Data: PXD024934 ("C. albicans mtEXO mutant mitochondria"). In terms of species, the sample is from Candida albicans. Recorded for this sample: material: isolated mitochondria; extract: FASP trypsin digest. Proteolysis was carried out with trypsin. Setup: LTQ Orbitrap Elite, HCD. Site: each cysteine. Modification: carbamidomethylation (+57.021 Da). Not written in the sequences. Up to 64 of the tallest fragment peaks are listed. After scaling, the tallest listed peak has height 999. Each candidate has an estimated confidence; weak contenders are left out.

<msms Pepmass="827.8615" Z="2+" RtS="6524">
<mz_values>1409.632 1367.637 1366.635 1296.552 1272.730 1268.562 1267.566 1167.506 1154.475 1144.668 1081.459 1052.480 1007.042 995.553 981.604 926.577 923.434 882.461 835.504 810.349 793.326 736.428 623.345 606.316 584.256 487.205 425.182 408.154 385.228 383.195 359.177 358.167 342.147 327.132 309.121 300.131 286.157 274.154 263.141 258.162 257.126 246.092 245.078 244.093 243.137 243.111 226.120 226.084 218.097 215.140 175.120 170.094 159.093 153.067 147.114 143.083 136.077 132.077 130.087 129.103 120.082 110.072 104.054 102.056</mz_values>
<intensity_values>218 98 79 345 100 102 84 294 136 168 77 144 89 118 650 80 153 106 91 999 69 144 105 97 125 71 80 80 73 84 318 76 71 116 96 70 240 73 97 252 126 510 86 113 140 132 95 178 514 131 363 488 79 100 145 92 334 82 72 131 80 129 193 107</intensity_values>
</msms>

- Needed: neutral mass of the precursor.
  1653.708 Da, calculated as (m/z − 1.00728) × 2.

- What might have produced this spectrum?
  NMLEDEIPEMYDR
Confidence: near certain

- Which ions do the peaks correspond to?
  102.056 immonium E, 104.054 immonium M, 136.077 immonium Y, 175.120 y1, 215.140 internal LE-CO, 218.097 a2, 243.137 internal LE, 245.078 internal ED, 246.092 b2, 342.147 b3-NH3, 359.177 b3, 487.205 internal LEDE, 584.256 y4, 793.326 y6-NH3, 810.349 y6, 923.434 y7, 1052.480 y8, 1167.506 y9, 1296.552 y10, 1409.632 y11

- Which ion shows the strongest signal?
  m/z 810.349 corresponds to y6, i.e. the last 6 residues (PEMYDR), charge 1+.